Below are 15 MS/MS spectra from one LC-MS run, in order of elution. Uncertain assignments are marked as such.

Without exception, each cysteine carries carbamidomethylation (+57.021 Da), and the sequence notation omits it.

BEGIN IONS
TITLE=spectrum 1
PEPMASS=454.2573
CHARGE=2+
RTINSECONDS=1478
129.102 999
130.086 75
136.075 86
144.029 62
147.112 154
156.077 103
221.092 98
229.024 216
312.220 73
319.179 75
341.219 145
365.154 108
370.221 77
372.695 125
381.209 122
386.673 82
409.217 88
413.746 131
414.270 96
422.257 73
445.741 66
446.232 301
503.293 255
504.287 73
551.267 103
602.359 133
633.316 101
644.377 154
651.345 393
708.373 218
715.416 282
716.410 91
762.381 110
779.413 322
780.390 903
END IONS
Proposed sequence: KAFM[Oxidation]GPLK (95%)
Matched intensity: 45% | Taxon: Homo sapiens | Neutral mass: 906.500 Da | Stretches of unproven order: F3-M4, P6-L7
Peak assignments: [(147.112, "y1 +K"), (414.270, "y4 +GPL"), (708.373, "y6 +FM[Oxidation]"), (779.413, "y7 +A"), (551.267, "b5"), (381.209, "b7++ +PL"), (129.102, "y1-H2O"), (130.086, "y1-NH3"), (644.377, "y6-CH4SO"), (715.416, "y7-CH4SO"), (762.381, "y7-NH3"), (372.695, "b7-NH3++"), (422.257, "prec-CH4SO++"), (445.741, "prec-NH3++")]

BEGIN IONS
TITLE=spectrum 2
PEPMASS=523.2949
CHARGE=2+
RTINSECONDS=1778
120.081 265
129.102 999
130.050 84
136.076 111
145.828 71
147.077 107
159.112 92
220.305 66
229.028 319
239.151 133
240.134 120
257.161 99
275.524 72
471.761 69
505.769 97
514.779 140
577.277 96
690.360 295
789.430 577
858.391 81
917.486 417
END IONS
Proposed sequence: KQVLERLC (95%)
Matched intensity: 44% | Taxon: Homo sapiens | Neutral mass: 1044.575 Da | Stretches of unproven order: E5-C8
Peak assignments: [(577.277, "y4"), (690.360, "y5 +L"), (789.430, "y6 +V"), (917.486, "y7 +Q"), (257.161, "b2 +KQ"), (239.151, "b2-H2O"), (240.134, "b2-NH3"), (514.779, "prec-NH3++")]

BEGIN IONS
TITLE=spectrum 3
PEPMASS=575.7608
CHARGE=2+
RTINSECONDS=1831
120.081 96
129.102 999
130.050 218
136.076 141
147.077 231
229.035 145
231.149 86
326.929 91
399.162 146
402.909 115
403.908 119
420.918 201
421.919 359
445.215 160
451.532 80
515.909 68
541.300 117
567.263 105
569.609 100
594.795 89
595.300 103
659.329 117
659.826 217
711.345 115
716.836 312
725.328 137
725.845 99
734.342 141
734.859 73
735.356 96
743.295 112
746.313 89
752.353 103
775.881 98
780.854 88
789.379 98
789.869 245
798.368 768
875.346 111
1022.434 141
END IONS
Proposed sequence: KFEAFEHEN (90%)
Matched intensity: 14% | Taxon: Homo sapiens | Neutral mass: 1149.507 Da | Stretches of unproven order: A4-E6, E8-N9
Peak assignments: [(399.162, "y3 +HEN"), (746.313, "y6 +AFE"), (875.346, "y7 +E"), (1022.434, "y8 +F"), (752.353, "b6"), (445.215, "b7++ +H"), (734.342, "b6-H2O"), (120.081, "immonium F")]

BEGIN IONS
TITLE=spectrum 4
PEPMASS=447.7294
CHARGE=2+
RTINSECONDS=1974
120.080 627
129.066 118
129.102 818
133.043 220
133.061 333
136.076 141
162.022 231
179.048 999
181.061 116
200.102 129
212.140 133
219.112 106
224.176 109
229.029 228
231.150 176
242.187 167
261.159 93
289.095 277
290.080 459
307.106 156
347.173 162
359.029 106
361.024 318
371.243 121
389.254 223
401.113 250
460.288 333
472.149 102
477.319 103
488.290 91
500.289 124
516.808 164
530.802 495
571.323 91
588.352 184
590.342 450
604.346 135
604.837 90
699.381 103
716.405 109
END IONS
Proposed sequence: KLFAQQC (95%)
Matched intensity: 46% | Taxon: Homo sapiens | Neutral mass: 893.444 Da | Stretches of unproven order: K1-L2
Peak assignments: [(179.048, "y1 +C"), (307.106, "y2 +Q"), (242.187, "b2 +KL"), (389.254, "b3 +F"), (460.288, "b4 +A"), (588.352, "b5 +Q"), (716.405, "b6 +Q"), (289.095, "y2-H2O"), (290.080, "y2-NH3"), (224.176, "b2-H2O"), (371.243, "b3-H2O"), (571.323, "b5-NH3"), (699.381, "b6-NH3"), (347.173, "int(FAQ)"), (120.080, "immonium F"), (133.043, "immonium C(cam)")]

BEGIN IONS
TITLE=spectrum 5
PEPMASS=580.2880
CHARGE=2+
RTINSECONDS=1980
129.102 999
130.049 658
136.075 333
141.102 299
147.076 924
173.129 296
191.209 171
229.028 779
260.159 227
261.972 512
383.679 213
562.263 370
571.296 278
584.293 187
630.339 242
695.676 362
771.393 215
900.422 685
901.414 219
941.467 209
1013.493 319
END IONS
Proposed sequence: KGHTFAEELQ (90%)
Matched intensity: 36% | Taxon: Homo sapiens | Neutral mass: 1158.561 Da | Stretches of unproven order: K1-F5, A6-E8
Peak assignments: [(147.076, "y1 +Q"), (260.159, "y2 +L"), (571.296, "b5"), (900.422, "b8 +AEE"), (1013.493, "b9 +L"), (130.049, "y1-NH3")]

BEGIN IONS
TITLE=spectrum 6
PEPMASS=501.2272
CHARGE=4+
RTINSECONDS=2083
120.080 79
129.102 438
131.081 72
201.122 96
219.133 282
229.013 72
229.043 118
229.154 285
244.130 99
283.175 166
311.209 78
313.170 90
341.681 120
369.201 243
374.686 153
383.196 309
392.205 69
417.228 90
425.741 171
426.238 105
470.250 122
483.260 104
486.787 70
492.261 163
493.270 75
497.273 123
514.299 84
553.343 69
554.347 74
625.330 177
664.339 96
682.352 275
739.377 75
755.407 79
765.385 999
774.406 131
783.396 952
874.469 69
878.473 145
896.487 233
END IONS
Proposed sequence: KDM[Oxidation]QEQGQFETEM[Oxidation]LQK (60%); or something else (40%)
Neutral mass: 2000.880 Da
Peak assignments: [(664.339, "y5"), (765.385, "y6 +T"), (383.196, "y6++"), (244.130, "b2 +KD"), (129.102, "y1-H2O"), (374.686, "y6-NH3++"), (120.080, "immonium F")]

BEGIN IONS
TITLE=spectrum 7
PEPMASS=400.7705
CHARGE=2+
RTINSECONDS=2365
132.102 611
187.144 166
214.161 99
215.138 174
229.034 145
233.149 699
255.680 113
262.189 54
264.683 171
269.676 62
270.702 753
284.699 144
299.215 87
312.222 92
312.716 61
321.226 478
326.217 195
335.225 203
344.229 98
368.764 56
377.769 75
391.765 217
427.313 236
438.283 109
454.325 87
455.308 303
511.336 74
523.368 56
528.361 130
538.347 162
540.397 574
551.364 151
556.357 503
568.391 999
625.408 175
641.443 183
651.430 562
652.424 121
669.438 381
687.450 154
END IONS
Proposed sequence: KRGILTL (55%); or something else (45%)
Neutral mass: 799.526 Da
Peak assignments: [(132.102, "y1 +L"), (233.149, "y2 +T"), (455.308, "b4"), (568.391, "b5 +L"), (284.699, "b5++"), (669.438, "b6 +T"), (335.225, "b6++"), (215.138, "y2-H2O"), (438.283, "b4-NH3"), (551.364, "b5-NH3"), (651.430, "b6-H2O"), (326.217, "b6-H2O++"), (427.313, "a4"), (540.397, "a5"), (641.443, "a6"), (391.765, "prec-H2O++")]

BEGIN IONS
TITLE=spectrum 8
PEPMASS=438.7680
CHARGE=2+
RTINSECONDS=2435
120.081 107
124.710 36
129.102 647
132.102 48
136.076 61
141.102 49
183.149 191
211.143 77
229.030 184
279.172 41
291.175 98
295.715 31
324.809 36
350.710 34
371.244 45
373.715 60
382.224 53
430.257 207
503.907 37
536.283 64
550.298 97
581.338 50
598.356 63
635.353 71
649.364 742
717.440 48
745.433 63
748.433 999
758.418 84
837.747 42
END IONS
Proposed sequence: KVVRDFL (95%)
Matched intensity: 59% | Taxon: Homo sapiens | Neutral mass: 875.521 Da | Stretches of unproven order: R4-D5
Peak assignments: [(132.102, "y1 +L"), (279.172, "y2 +F"), (550.298, "y4 +RD"), (649.364, "y5 +V"), (748.433, "y6 +V"), (745.433, "b6"), (211.143, "b2-NH3"), (581.338, "b5-NH3"), (291.175, "b5-NH3++"), (717.440, "a6"), (430.257, "prec-NH3++"), (120.081, "immonium F")]

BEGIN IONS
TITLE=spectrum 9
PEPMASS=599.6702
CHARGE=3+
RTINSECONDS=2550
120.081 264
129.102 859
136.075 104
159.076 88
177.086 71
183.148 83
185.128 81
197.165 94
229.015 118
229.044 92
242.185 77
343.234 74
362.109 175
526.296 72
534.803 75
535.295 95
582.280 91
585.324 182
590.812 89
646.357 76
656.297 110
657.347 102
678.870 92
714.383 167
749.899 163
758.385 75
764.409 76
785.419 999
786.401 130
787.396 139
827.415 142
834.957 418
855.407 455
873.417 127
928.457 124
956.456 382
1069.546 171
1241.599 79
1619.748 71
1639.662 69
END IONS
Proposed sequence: KVAAAAGLAVEREGRLGE (90%)
Matched intensity: 28% | Neutral mass: 1795.989 Da | Stretches of unproven order: A6-E18
Peak assignments: [(678.870, "y13++"), (714.383, "y14++ +A"), (749.899, "y15++ +A"), (785.419, "y16++ +A"), (834.957, "y17++ +V"), (928.457, "y8-NH3")]

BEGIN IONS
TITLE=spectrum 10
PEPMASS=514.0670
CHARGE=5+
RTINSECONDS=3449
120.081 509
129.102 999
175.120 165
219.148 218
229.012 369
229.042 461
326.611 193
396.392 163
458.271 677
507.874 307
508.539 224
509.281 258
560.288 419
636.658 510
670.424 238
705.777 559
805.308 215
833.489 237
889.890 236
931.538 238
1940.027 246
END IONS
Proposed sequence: no peptide assigned
Neutral mass: 2565.299 Da

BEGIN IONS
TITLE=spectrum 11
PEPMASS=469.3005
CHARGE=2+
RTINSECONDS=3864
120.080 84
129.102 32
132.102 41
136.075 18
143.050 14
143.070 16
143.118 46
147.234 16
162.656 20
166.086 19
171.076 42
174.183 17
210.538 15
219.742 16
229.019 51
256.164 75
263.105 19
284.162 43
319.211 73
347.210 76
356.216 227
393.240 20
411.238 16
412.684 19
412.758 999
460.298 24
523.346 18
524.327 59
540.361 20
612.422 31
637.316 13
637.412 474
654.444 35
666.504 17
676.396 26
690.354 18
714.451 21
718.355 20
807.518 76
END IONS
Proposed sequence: [Acetyl]-AGLPRRII (80%); or something else (20%)
Neutral mass: 936.586 Da
Peak assignments: [(132.102, "y1 +I"), (654.444, "y5"), (171.076, "b2 +[Acetyl]-AG"), (284.162, "b3 +L"), (347.210, "b6++ +PRR"), (540.361, "y4-NH3"), (637.412, "y5-NH3"), (319.211, "y5-NH3++"), (807.518, "y7-NH3"), (676.396, "b6-NH3"), (256.164, "a3"), (460.298, "prec-H2O++"), (523.346, "int(LPRR)")]

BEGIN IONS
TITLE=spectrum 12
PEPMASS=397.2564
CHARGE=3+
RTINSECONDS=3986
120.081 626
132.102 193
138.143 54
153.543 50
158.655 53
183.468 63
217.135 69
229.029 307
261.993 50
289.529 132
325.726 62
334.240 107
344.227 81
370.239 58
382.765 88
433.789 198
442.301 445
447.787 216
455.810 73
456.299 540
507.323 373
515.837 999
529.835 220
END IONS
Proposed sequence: KRIIRPFFL (85%); or something else (15%)
Matched intensity: 41% | Taxon: Homo sapiens | Neutral mass: 1188.747 Da | Stretches of unproven order: K1-R5
Peak assignments: [(132.102, "y1 +L"), (334.240, "b5++"), (382.765, "b6++ +P"), (456.299, "b7++ +F"), (529.835, "b8++ +F"), (325.726, "b5-NH3++"), (447.787, "b7-NH3++"), (120.081, "immonium F")]

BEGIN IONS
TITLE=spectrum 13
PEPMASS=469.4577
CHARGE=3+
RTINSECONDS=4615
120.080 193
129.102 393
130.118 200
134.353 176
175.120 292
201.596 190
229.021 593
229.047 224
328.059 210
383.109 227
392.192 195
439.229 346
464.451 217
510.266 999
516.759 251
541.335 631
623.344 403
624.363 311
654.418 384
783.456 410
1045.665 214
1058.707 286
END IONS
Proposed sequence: none found
Neutral mass: 1405.351 Da
Part of the spectrum fits: KLALDIEIATYR, 3+, precursor 469.27. Ions: y1 175.120, y3 439.229, y4 510.266, b5 541.335, b6 654.418, b7 783.456

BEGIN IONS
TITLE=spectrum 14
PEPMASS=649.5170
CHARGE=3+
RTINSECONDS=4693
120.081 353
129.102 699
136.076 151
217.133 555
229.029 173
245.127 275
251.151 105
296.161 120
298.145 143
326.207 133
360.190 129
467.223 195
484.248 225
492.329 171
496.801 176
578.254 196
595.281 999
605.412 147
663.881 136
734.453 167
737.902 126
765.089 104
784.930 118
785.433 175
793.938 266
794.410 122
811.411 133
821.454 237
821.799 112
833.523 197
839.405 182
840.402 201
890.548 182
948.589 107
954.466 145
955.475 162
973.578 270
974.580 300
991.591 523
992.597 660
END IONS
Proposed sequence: no confident match
Neutral mass: 1945.529 Da
Part of the spectrum fits: KLHIIEVGTPPTGNQPFP, 3+, precursor 649.02. Ions: y3 360.190, b4 492.329, b5 605.412, b6 734.453, b7 833.523, b8 890.548, y9 954.466, b9 991.591

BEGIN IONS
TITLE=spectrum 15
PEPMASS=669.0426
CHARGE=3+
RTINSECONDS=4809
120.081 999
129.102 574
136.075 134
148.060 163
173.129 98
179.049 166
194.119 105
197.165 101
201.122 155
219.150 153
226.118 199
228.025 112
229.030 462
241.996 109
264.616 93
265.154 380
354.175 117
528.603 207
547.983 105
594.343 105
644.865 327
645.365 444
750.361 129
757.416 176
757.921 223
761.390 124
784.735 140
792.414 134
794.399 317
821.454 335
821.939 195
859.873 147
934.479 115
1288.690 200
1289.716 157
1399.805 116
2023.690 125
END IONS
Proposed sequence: KILPSYRDTITPQQVFV (90%)
Matched intensity: 41% | Taxon: Homo sapiens | Neutral mass: 2004.106 Da | Stretches of unproven order: K1-I10, P12-Q13, F16-V17
Peak assignments: [(265.154, "y2 +FV"), (594.343, "b10++"), (644.865, "b11++ +T"), (757.416, "b13++ +PQ"), (821.454, "b14++ +Q"), (354.175, "int(PQQ)"), (120.081, "immonium F"), (136.075, "immonium Y"), (645.365, "b11++ isotope"), (757.921, "b13++ isotope")]

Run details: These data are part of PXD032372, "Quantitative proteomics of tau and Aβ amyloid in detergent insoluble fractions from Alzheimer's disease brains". The sample originates from Homo sapiens. Peptides were generated by digestion with Lys-N. Instrument: Orbitrap Eclipse, HCD.